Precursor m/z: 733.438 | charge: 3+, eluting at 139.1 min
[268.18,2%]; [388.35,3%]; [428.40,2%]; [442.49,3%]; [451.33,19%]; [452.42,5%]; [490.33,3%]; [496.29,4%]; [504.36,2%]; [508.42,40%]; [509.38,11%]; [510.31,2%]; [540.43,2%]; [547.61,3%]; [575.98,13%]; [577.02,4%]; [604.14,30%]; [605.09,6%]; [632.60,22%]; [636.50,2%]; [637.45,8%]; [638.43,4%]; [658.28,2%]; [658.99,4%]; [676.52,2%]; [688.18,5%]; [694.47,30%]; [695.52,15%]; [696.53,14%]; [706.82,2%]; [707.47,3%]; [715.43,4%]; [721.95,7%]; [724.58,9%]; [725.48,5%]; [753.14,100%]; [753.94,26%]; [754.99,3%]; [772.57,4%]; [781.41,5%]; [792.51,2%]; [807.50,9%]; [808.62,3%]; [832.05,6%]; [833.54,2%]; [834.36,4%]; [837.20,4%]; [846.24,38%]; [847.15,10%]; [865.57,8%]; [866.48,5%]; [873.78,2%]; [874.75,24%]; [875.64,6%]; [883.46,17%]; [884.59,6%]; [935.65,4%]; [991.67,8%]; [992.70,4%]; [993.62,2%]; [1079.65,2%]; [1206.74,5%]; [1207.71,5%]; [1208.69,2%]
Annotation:
m/z 451.33: y1 +K(+304.21)
m/z 508.42: y2 +G
m/z 694.47: y3 +W
m/z 807.50: y4 +L
m/z 935.65: y5 +Q
m/z 504.36: b2 +(+304.21)-QA
m/z 715.43: b4 +PN
m/z 883.46: b6 +PA
m/z 1079.65: b8 +PV
m/z 540.43: b8 2+
m/z 575.98: b9 2+ +A
m/z 632.60: b10 2+ +L
m/z 753.14: b12 2+ +QL
m/z 846.24: b13 2+ +W
m/z 874.75: b14 2+ +G
m/z 490.33: y2-H2O
m/z 452.42: y1 M+1
m/z 509.38: y2 M+1
m/z 695.52: y3 M+1
m/z 808.62: y4 M+1
m/z 884.59: b6 M+1
Candidates: {"(+304.21)-QAPNPAPVALQLWGK(+304.21)": 0.99}
PTMs: a TMTpro tag on the N-terminus and a TMTpro tag on K15
Molecular formula: C90[13C]14H166N22[15N]4O25
Calculated monoisotopic mass: 2197.2869 Da
Matched intensity: 61%
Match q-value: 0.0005
Source protein: SH3 domain-binding protein 4 (SH3BP4, Q9P0V3)
Residues: 512-526
Species: Homo sapiens
Neutral mass: 2197.292 Da
Residues the ladder does not order: Q1-A2, P3-N4, P5-A6, P7-V8

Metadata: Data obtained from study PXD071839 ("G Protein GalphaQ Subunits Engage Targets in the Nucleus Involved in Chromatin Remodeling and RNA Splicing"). The sample was sourced from Homo sapiens. Sample details: strain: HEK293A; material: cells; extract: streptavidin pulldown of biotinylated proteins; multiplexed conditions: Galphaq(Q209L)-TurboID, Galphaq(wild type)-TurboID, TurboID-CaaX control. Peptides were generated by digestion with trypsin. The spectra come from Orbitrap Fusion, and fragmentation was by CID. MS2 resolution: low (0.5 m/z tolerance).